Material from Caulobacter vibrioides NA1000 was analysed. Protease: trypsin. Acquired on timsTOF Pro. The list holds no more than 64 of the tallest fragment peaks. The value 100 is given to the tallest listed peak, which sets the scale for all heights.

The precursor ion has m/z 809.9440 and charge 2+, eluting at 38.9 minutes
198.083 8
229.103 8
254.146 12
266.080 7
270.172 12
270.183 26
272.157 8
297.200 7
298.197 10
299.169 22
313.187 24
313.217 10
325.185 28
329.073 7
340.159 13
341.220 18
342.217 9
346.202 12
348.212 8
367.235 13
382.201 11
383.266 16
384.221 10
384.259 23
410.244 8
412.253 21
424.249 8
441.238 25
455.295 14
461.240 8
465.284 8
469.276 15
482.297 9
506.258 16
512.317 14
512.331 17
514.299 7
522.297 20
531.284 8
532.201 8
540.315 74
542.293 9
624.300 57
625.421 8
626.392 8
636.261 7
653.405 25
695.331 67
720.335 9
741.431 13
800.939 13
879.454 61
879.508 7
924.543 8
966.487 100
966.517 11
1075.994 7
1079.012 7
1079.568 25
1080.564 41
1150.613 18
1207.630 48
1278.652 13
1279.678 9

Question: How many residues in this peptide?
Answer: Peptide length = 17 residues.

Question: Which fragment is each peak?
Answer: 346.202 = y3, 461.240 = y4, 624.300 = y5, 695.331 = y6, 879.454 = y8, 966.487 = y9, 1079.568 = y10, 1150.613 = y11, 1207.630 = y12, 1278.652 = y13, 270.183 = b3, 341.220 = b4, 412.253 = b5, 469.276 = b6, 540.315 = b7, 653.405 = b8, 924.543 = b11, 531.284 = y10-H2O++, 522.297 = b7-H2O, 384.259 = a5, 512.317 = a7, 800.939 = prec-H2O++, 299.169 = internal VAAG, 313.187 = internal AGAI

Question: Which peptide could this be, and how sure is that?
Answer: GLVAAGAISAIAYDQAK
Chance of being right: 0.99
Next best: none

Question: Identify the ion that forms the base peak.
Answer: Ion: y9. m/z: 966.487. Corresponds to the last 9 residues (SAIAYDQAK), charge 1+.